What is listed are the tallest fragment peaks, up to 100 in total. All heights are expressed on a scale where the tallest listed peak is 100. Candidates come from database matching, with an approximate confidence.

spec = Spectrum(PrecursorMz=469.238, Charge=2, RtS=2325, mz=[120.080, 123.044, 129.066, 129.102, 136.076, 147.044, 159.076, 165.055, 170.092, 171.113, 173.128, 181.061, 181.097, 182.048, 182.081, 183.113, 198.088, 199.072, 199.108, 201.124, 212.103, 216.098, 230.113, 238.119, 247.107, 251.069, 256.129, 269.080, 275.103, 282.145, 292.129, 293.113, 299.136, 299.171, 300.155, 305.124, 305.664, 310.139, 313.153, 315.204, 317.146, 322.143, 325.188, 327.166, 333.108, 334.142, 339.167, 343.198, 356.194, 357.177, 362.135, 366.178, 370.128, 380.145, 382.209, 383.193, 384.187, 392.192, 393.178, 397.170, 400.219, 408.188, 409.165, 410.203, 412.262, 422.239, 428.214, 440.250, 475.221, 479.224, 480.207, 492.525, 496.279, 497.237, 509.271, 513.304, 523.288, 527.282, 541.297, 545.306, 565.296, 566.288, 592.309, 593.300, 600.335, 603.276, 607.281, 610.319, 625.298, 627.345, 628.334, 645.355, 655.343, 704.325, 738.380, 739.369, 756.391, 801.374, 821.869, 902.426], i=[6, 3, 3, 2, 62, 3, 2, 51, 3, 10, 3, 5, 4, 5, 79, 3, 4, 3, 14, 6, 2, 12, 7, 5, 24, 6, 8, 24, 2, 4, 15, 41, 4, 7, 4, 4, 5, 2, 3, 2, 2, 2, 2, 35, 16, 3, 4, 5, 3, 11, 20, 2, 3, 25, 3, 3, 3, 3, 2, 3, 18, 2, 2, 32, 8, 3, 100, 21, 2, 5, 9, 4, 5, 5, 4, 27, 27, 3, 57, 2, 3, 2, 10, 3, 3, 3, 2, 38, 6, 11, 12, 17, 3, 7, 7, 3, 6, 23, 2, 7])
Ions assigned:
182.081: y1
310.139: y2
397.170: y3
739.369: y7
199.108: b2
300.155: b3
357.177: b4
428.214: b5
541.297: b6
628.334: b7
756.391: b8
292.129: y2-H2O
293.113: y2-NH3
380.145: y3-NH3
181.097: b2-H2O
282.145: b3-H2O
339.167: b4-H2O
410.203: b5-H2O
523.288: b6-H2O
610.319: b7-H2O
738.380: b8-H2O
171.113: a2
400.219: a5
513.304: a6
600.335: a7
129.066: int GA
159.076: int TG
173.128: int IS-CO
183.113: int IS-H2O
198.088: int SQ-H2O
201.124: int IS
212.103: int TGA-H2O
216.098: int SQ
230.113: int TGA
238.119: int PTG-H2O
256.129: int PTG
327.166: int PTGA
343.198: int TGAI
440.250: int PTGAI
527.282: int PTGAIS
136.076: immonium Y
Ranking: {"TPTGAISQY": 0.99}
Molecular formula: C41H64N10O15
Calculated monoisotopic mass: 936.4553 Da
Matched intensity: 66%
Backbone bonds with an ion: 7 of 8
Protein: TOG array regulator of axonemal microtubules protein 1 (TOGARAM1, Q9Y4F4)
Location: 1222-1230
Precursor neutral mass: 936.461 Da

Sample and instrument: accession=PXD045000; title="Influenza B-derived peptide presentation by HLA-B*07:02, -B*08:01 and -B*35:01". Sampled organism(s): Homo sapiens. Recorded for this sample: strain: C1R.B*35:01; material: B-lymphoblastoid cells; genotype: transfected with HLA-B*35:01; treatment: uninfected; extract: HLA class I peptides immunopurified with W6/32 antibody; fraction: pool 1. The peptides were not produced by a protease digestion step. Spectra from Q Exactive.